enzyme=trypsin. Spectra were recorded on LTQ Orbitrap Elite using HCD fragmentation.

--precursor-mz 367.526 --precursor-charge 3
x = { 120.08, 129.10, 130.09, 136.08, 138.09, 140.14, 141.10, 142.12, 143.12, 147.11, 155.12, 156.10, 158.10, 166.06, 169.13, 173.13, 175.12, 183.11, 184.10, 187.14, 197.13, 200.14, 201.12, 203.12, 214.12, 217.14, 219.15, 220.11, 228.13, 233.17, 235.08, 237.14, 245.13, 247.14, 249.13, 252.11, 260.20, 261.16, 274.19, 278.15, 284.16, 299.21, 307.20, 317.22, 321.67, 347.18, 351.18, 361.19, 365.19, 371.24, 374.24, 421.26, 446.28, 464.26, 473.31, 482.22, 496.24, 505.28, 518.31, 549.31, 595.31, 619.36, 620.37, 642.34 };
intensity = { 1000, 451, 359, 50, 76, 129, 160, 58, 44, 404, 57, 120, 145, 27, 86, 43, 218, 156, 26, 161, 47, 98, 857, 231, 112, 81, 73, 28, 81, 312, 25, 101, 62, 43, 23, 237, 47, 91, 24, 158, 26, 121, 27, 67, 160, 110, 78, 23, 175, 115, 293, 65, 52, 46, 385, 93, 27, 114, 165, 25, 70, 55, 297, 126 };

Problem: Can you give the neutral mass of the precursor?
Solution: The value is 1099.556 Da, the product of (m/z − 1.00728) and 3.

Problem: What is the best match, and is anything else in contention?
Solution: DLMVHNIMK
Confidence: very likely, 95%

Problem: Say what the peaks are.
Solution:
m/z 201.12: a2
m/z 129.10: y1-18
m/z 147.11: y1
m/z 130.09: y1-17
m/z 365.19: int. HNI
m/z 321.67: y5(2+)
m/z 278.15: y2
m/z 642.34: y5
m/z 505.28: y4
m/z 482.22: int. MVHN
m/z 351.18: int. VHN
m/z 464.26: int. VHNI
m/z 496.24: int. HNIM

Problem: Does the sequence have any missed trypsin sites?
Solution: None present.